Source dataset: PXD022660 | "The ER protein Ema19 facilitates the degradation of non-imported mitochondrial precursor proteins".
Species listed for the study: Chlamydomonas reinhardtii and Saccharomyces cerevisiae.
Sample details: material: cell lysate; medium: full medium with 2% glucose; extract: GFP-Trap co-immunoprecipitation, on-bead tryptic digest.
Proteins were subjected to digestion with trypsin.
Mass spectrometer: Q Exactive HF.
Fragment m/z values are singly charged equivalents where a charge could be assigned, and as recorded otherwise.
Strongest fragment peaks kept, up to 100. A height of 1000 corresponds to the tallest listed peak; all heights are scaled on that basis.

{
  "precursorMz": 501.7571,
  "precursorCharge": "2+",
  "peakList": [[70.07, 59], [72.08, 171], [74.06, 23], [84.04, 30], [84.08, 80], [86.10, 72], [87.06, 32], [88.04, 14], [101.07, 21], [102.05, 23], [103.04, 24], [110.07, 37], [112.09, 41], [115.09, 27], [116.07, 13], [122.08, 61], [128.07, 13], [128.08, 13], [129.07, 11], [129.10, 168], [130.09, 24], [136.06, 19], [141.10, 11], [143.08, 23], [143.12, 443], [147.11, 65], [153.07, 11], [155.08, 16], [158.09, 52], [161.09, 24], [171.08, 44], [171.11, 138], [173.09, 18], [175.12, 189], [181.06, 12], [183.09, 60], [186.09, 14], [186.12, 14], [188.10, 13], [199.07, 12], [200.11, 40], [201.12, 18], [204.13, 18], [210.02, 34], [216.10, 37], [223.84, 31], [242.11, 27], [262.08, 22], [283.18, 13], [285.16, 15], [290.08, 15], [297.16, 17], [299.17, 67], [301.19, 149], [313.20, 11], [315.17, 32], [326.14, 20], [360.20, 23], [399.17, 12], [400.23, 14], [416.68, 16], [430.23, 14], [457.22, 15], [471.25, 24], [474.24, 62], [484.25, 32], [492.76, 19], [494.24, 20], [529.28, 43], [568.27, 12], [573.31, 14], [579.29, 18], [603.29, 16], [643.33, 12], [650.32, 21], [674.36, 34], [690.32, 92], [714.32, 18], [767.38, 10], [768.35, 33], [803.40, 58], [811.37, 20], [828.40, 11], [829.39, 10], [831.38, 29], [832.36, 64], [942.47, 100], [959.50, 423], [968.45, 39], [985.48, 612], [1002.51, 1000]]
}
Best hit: [+43.0058]-RISENGQR (35%); else anything else (65%)
Labelled peaks:
m/z 84.04: immonium E-H2O
m/z 86.10: immonium L/I
m/z 87.06: immonium N
m/z 101.07: immonium Q
m/z 102.05: immonium E
m/z 112.09: immonium R-NH3
m/z 158.09: y1-NH3
m/z 175.12: y1
m/z 200.11: b1
m/z 313.20: b2
m/z 360.20: y3
m/z 400.23: b3
m/z 457.22: y4-NH3
m/z 474.24: y4
m/z 492.76: precursor-H2O++
m/z 529.28: b4
m/z 603.29: y5
m/z 690.32: y6
m/z 803.40: y7
m/z 811.37: b7-NH3
m/z 828.40: b7
m/z 1002.51: precursor